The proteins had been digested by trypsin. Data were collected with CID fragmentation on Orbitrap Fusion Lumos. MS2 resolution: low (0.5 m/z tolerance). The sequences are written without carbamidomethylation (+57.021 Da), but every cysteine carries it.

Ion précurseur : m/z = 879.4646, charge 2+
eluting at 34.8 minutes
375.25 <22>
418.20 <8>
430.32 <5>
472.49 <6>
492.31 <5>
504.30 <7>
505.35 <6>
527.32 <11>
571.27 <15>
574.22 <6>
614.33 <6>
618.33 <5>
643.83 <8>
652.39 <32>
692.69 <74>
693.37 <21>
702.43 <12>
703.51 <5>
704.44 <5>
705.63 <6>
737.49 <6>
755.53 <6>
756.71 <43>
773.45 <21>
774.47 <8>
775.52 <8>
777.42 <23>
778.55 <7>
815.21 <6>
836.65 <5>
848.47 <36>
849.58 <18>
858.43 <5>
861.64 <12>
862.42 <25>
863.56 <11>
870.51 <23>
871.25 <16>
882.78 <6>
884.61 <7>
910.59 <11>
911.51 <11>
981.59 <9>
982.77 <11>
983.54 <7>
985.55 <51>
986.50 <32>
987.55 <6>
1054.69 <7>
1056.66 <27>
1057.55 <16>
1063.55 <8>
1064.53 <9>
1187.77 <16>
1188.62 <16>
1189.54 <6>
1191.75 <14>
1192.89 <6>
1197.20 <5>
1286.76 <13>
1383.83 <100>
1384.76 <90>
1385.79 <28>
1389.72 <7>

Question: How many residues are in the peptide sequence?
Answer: The peptide has 15 residues.

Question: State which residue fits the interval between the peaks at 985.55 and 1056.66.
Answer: Gap: 71.11 | Match: alanine (A) | Residue mass: 71.04

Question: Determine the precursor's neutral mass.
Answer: In daltons, 1756.915, from (m/z − 1.00728) × 2.

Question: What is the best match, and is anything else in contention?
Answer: VFKPVMAHACLESIR
Match confidence: 0.99

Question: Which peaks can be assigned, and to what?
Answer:
1383.83	y12
1384.76	y12 iso1
692.69	y12 2+ or b12 2+
985.55	y8
756.71	y13 2+
848.47	y7
986.50	y8 iso1
1056.66	y9
870.51	prec-H2O 2+
777.42	y6
375.25	y3 or b3
773.45	b7
849.58	y7 iso1
1187.77	y10
1057.55	y9 iso1
1188.62	y10 iso1
571.27	b5 or b10 2+
1286.76	y11
702.43	b6
910.59	b8
981.59	b9
774.47	b7 iso1
643.83	y11 2+
778.55	y6 iso1
504.30	y4
755.53	b7-H2O
703.51	b6 iso1

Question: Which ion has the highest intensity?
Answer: The peak at m/z 1383.83 belongs to y12, i.e. the last 12 residues (PVMAHACLESIR), charge 1+.

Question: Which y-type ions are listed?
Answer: y4, y6, y7, y8, y9, y10, y11, y12 and y13.

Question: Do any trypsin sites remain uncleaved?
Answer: No site was missed.